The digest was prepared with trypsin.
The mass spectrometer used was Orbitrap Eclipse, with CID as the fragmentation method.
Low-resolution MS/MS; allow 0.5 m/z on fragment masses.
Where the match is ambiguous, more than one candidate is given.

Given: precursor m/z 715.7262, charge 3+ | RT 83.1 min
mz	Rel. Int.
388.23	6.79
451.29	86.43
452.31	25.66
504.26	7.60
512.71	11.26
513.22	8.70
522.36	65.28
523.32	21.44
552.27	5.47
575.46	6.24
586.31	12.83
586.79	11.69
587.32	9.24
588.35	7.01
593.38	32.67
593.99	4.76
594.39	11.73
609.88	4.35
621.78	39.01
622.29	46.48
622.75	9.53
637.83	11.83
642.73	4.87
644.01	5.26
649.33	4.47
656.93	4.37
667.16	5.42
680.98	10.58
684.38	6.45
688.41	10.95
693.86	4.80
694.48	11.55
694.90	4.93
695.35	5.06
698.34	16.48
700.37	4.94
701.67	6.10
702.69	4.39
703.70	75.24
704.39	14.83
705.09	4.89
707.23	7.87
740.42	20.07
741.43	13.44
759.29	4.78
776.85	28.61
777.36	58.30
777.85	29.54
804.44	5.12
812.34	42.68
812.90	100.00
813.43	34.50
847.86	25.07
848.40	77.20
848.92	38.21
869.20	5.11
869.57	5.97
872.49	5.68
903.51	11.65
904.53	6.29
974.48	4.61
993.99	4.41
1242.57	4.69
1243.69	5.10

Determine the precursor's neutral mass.
Neutral mass: 2144.157 Da; formula: (m/z − 1.00728) × 3.

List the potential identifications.
[+304.2071]-AAASQAYGFAYFAAK[+304.2071]
ID confidence: confident

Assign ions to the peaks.
y1 = 451.29 | y1 isotope = 452.31 | b8++ = 512.71 | y2 = 522.36 | y2 isotope = 523.32 | y3-H2O = 575.46 | b9++ = 586.31 | y3 = 593.38 | b10++ = 622.29 | b11-H2O++ = 694.48 | b11++ = 703.70 | y4 = 740.42 | b12++ = 777.36 | b6 = 804.44 | b13++ = 812.90 | b14++ = 848.40 | y5 = 903.51 | y5 isotope = 904.53 | y6 = 974.48 | b10 = 1242.57